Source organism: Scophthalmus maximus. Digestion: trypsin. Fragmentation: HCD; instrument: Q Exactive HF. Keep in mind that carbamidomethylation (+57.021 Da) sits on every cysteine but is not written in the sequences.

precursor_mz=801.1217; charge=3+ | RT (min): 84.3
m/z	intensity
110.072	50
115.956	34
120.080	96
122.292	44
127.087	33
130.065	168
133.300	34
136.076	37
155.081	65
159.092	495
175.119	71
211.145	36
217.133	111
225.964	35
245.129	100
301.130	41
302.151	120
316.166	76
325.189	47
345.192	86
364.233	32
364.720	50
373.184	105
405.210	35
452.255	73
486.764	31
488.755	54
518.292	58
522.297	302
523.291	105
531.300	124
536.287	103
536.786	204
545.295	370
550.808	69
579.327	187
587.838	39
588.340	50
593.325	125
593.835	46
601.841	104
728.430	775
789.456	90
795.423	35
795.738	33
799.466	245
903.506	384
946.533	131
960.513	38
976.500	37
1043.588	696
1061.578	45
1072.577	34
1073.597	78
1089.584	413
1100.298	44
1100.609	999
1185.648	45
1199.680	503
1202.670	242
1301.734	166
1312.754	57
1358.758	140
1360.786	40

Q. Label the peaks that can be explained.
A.
1100.609: y10
728.430: y6
1043.588: y9
1199.680: y11
159.092: imm. W
1089.584: b9
903.506: b8
545.295: b9^2+
522.297: y9^2+
799.466: y7
1202.670: b10
536.786: b9-NH3^2+
579.327: b5
1301.734: b11
1358.758: b12
946.533: y8
593.325: b10-NH3^2+
302.151: int GPF
217.133: int PF-CO
373.184: int GPFA
601.841: b10^2+
536.287: b9-H2O^2+
245.129: int PF
120.080: imm. F
789.456: b7
316.166: int PFA
452.255: b8^2+
175.119: y1
550.808: y10^2+
155.081: int GP
518.292: y4
1312.754: y12
110.072: imm. H
364.720: y6^2+
325.189: int PLN
1185.648: b10-NH3
301.130: int NW
211.145: int PL
405.210: y3
127.087: int GP-CO
364.233: b3

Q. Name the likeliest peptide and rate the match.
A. LLHNTPLNWLVGPFAPLLTER
Confidence in the match: very strong, 99%

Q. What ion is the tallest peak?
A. That's y10 at m/z 1100.609, in other words the last 10 residues (GPFAPLLTER), charge 1+.

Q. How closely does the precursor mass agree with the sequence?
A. Compared with the calculated m/z (801.1179), the error amounts to +4.8 ppm.

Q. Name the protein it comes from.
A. Perilipin (plin3, A0A2U9C4X3), residues 392 to 412.

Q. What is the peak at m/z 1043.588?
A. Identity of m/z 1043.588: y9 - the last 9 residues (PFAPLLTER), charge 1+.